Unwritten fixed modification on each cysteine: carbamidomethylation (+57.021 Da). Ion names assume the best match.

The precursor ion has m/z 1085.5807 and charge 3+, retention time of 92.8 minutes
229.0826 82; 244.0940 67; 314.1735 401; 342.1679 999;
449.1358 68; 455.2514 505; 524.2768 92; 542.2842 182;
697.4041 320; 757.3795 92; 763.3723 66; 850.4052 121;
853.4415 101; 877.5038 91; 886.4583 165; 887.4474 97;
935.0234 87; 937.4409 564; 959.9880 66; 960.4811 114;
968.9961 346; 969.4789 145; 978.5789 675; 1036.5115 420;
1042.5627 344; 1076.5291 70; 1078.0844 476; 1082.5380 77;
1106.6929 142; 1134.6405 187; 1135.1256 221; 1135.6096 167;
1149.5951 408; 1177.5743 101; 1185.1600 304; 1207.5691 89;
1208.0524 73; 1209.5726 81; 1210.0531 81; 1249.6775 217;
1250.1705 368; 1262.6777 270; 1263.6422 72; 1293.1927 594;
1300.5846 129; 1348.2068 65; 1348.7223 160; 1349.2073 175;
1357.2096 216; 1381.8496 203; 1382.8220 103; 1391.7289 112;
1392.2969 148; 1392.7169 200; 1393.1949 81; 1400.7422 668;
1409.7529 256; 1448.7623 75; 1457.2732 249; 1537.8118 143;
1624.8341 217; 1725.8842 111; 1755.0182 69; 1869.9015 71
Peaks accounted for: y7 = 697.4041 | y10 = 978.5789 | y11 = 1106.6929 | y13 = 1381.8496 | y17++ = 877.5038 | y18++ = 935.0234 | y20++ = 1042.5627 | y21++ = 1078.0844 | y22++ = 1134.6405 | y23++ = 1185.1600 | y24++ = 1249.6775 | y25++ = 1293.1927 | y26++ = 1357.2096 | y27++ = 1400.7422 | y28++ = 1457.2732 | b2 = 229.0826 | b3 = 342.1679 | b4 = 455.2514 | b5 = 542.2842 | b7 = 757.3795 | y26-H2O++ = 1348.2068 | y26-NH3++ = 1348.7223 | y27-H2O++ = 1391.7289 | y28-NH3++ = 1448.7623 | b5-H2O = 524.2768 | b10-H2O = 1082.5380 | a3 = 314.1735 | QD internal = 244.0940 | y24++ iso1 = 1250.1705
What it could be:
#1 (ac)-ADILSQSETLASQDLSGDFKKPALPVSPAAR, 0.99
Theoretical neutral mass: 3253.6830 Da
Precursor mass error: +11.4 ppm
Intensity explained: 59%
Backbone bonds with an ion: 16 of 30
Protein's organism: Homo sapiens
Precursor neutral mass: 3253.720 Da
Likely also present: FSPNTSQFLLVSSWDTSVR, 2+, precursor 1086.05. Ions: y6 = 763.3723 | y7 = 850.4052 | y8 = 937.4409 | y9 = 1036.5115 | y10 = 1149.5951 | y11 = 1262.6777 | y12 = 1409.7529 | y13 = 1537.8118 | y14 = 1624.8341 | y15 = 1725.8842

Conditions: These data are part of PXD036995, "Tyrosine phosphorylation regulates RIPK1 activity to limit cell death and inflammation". Derived from Homo sapiens. The study asks how tyrosine phosphorylation of RIPK1 regulates TNF-induced cell death and inflammation. For the proteomics part, Flag-tagged human RIPK1 was overexpressed in HEK293T cells and immunoprecipitated to identify associated proteins, including candidate kinases, by LC-MS/MS of excised gel bands. Experimental condition: strain: HEK293T; material: cells; genotype: overexpression of Flag-tagged human RIPK1; treatment: anti-Flag pull-down of Flag-RIPK1; extract: anti-Flag immunoprecipitate, in-gel tryptic digest. The digest was prepared with trypsin. The fragmentation method was HCD, and the measurements were made on Orbitrap Fusion.